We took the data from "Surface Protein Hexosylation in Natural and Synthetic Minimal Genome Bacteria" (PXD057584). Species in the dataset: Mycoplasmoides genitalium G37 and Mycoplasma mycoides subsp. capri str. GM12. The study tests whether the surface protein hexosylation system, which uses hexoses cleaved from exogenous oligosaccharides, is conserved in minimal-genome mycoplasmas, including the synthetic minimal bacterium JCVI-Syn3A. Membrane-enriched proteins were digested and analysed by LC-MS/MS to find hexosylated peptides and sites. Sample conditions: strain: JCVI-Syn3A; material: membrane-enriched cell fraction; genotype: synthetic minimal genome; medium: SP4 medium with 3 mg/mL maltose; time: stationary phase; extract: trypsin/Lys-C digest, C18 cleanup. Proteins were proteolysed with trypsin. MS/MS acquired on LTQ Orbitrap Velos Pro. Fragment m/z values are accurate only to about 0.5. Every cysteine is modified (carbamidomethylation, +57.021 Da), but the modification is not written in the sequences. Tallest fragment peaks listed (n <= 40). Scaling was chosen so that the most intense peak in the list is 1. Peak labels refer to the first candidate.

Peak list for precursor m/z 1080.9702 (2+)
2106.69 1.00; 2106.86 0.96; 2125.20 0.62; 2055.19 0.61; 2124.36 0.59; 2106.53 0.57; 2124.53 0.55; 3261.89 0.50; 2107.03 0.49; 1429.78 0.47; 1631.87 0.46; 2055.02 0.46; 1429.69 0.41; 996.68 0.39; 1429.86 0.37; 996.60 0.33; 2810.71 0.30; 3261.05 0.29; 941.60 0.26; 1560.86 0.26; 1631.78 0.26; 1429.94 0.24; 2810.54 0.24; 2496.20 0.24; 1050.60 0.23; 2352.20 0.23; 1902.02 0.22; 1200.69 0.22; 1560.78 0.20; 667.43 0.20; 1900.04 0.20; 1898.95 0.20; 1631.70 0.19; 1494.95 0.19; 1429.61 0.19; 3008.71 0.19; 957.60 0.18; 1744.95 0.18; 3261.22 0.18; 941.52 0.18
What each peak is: 1429.78 y12; 1631.87 y14; 996.68 y8; 1560.86 y13; 1050.60 a10; 667.43 y5; 1494.95 b14; 1744.95 y15
Interpretation: DGIMIAMDCASSELYLEDK
Probability correct: 80%